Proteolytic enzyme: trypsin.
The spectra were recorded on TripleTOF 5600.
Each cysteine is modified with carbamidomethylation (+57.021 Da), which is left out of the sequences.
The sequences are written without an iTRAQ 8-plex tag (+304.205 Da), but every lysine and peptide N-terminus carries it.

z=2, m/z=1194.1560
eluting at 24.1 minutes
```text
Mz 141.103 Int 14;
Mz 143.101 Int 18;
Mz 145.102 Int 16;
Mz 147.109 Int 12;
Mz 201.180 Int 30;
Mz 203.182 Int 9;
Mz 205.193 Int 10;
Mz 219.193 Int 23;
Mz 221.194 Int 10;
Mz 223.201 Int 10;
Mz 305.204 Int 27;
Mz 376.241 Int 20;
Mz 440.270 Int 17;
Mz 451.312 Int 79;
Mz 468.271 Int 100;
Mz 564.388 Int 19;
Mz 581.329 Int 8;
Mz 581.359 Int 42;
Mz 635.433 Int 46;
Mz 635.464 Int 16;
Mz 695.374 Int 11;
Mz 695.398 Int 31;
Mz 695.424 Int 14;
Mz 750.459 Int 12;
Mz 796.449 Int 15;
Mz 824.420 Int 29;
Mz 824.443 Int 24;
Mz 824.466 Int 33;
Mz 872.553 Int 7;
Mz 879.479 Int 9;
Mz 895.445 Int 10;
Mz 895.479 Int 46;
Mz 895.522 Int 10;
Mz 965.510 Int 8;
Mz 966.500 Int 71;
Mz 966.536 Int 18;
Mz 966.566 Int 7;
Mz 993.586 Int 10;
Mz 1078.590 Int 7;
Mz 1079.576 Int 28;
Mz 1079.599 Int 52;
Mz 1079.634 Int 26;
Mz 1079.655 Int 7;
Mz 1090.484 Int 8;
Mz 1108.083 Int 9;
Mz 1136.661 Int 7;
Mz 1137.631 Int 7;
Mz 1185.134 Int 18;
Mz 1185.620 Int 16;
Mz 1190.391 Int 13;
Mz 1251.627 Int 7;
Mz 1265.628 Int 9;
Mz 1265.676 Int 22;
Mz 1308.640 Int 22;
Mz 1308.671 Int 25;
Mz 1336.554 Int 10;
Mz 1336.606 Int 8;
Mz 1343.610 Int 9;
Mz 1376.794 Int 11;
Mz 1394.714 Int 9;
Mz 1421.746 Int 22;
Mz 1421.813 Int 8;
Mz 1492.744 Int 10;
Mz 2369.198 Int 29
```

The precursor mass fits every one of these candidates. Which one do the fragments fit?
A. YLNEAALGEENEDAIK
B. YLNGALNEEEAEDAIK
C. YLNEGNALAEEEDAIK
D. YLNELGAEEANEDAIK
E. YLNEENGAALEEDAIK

Answer: A
The number of matched b and y ions is 15 for A, 8 for B, 7 for C, 8 for D and 7 for E.

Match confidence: confident, 99%
Annotated peaks:
ion	m/z
y1	451.312
y3	635.433
y4	750.459
y8	1251.627
y9	1308.671
y10	1421.746
b1	468.271
b2	581.359
b3	695.398
b4	824.443
b5	895.479
b6	966.536
b7	1079.599
b9	1265.676
b10	1394.714
y14-NH3^2	895.445
a4	796.449
precursor-H2O^2	1185.134
precursor-NH3^2	1185.620